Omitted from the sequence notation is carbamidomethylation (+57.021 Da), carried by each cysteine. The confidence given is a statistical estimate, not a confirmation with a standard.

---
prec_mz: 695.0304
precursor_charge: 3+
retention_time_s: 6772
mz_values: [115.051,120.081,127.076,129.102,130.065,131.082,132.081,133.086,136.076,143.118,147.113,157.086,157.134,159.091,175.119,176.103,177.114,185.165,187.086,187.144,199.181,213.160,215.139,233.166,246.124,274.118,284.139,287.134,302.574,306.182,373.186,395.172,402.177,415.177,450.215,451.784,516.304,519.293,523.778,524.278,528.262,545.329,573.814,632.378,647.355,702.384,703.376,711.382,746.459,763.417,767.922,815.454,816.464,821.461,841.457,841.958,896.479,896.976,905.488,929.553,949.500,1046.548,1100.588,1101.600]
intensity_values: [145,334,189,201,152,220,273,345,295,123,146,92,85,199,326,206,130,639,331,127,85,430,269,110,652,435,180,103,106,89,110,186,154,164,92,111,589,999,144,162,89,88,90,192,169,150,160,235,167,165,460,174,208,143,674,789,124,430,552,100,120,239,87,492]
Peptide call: SWQFLQFDERPVVYIR
Estimated confidence: near certain
Competing matches: none found
Modified residues: none
Elemental formula: C99H143N25O25
Theoretical neutral mass: 2082.0687 Da
Error: +0.3 ppm
Share of listed intensity explained: 45%
Bond coverage: 10 of 15
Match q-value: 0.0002
Protein match: BTB domain-containing protein (GEV33_013161, A0A8J6H7Q3)
Residues: 1113-1128
Interpreted peaks:
120.081 → immonium F
136.076 → immonium Y
159.091 → immonium W
175.119 → y1
246.124 → a2
274.118 → b2
402.177 → b3
451.784 → y7 2+
516.304 → y8 2+
573.814 → y9 2+
632.378 → y5-NH3
647.355 → y10 2+
702.384 → y11-H2O 2+
711.382 → y11 2+
746.459 → y6
767.922 → y12 2+
841.457 → y13 2+
841.958 → y13 2+ M+1
896.479 → y14-H2O 2+
896.976 → y14-NH3 2+
905.488 → y14 2+

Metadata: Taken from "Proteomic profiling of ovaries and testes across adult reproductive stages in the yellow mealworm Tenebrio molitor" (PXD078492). Origin (species): Tenebrio molitor. Gonad proteins digested to peptides; EASY-nLC 1200 with C18 trap and 15 cm analytical column, 120-min gradient, Q Exactive HF, data-dependent acquisition. Conditions of this sample: material: ovary; time: 1 days post-eclosion. Enzyme used for proteolysis: trypsin. Spectra were recorded on Q Exactive HF using HCD fragmentation.